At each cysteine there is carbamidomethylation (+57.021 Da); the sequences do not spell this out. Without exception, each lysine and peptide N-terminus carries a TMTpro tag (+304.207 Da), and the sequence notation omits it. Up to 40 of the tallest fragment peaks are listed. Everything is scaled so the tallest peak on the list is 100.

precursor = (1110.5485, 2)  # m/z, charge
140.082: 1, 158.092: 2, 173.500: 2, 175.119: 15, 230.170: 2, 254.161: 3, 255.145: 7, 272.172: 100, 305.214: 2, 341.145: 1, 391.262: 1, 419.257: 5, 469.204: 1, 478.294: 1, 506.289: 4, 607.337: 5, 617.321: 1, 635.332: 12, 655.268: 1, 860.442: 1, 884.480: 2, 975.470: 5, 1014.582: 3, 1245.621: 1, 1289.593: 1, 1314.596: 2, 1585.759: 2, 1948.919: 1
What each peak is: {"y1": 175.119, "y2": 272.172, "y11": 1245.621, "y14": 1585.759, "b1": 419.257, "b2": 506.289, "b3": 635.332, "b5": 860.442, "b6": 975.470, "b9": 1289.593, "b15": 1948.919, "y1-NH3": 158.092, "y2-H2O": 254.161, "y2-NH3": 255.145, "b3-H2O": 617.321, "a1": 391.262, "a2": 478.294, "a3": 607.337, "PQD internal": 341.145, "PQDQ internal": 469.204, "PQDQGE internal": 655.268, "tag ion": 305.214}
Interpretation: NSEPQDQGELFQGVDPR (confidence 99%)
Precursor error: +2.0 ppm | Bond coverage: 8 of 16 | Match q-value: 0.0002 | From protein: Neurosecretory protein VGF (Vgf, P20156) | Precursor neutral mass: 2219.082 Da | Order not shown by the fragments: P4-Q5, Q7-E9, L10-D15

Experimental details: This one is from Rattus norvegicus. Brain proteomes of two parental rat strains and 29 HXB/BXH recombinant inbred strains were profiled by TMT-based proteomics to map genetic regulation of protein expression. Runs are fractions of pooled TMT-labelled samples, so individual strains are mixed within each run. Experimental condition: material: whole brain. Digestion protease: trypsin. Fragment spectra were generated by HCD and measured on Orbitrap Fusion.